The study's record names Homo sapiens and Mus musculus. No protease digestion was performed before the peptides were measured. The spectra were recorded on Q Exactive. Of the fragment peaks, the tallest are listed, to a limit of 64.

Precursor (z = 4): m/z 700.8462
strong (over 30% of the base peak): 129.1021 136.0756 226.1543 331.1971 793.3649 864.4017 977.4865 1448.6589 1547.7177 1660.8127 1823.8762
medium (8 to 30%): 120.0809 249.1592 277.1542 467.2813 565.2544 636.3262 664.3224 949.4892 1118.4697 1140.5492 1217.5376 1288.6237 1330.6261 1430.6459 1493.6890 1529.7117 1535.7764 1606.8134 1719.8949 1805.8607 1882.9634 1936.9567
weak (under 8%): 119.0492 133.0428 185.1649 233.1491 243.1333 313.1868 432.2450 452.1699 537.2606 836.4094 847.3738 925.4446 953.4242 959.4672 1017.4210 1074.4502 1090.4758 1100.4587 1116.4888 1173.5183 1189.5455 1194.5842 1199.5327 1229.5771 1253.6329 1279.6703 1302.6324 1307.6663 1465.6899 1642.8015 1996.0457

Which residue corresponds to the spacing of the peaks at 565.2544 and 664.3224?
The step is 99.0680; valine (V) has residue mass 99.0684 and matches it.

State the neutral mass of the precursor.
Computed: 2799.356 Da. Method: (m/z − 1.00728) × 4.

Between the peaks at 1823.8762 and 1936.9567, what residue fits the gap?
A gap of 113.0805 fits leucine or isoleucine (L/I), residue mass 113.0841.

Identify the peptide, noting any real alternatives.
C(cam)GPHLVEALYLVC(cam)GERGFFYTPKS
Posterior probability: 99%
Also possible: -

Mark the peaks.
m/z 864.4017: b8
m/z 136.0756: Y immonium
m/z 1547.7177: y13
m/z 977.4865: b9
m/z 1660.8127: y14
m/z 1823.8762: y15
m/z 1448.6589: y12
m/z 226.1543: int PK
m/z 331.1971: y3
m/z 793.3649: b7
m/z 1140.5492: b10
m/z 1288.6237: y11
m/z 249.1592: int LY-CO
m/z 664.3224: b6
m/z 120.0809: F immonium
m/z 565.2544: b5
m/z 1529.7117: y13-H2O
m/z 949.4892: a9
m/z 277.1542: int LY
m/z 1936.9567: y16
m/z 1805.8607: y15-H2O
m/z 1430.6459: y12-H2O
m/z 636.3262: a6
m/z 836.4094: a8
m/z 1642.8015: y14-H2O
m/z 432.2450: y4
m/z 537.2606: a5
m/z 452.1699: b4
m/z 959.4672: b9-H2O
m/z 313.1868: y3-H2O
m/z 133.0428: a1
m/z 1253.6329: b11

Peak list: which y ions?
y3, y4, y11, y12, y13, y14, y15 and y16.

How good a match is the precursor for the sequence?
The expected m/z is 700.8451, making the error +1.6 ppm.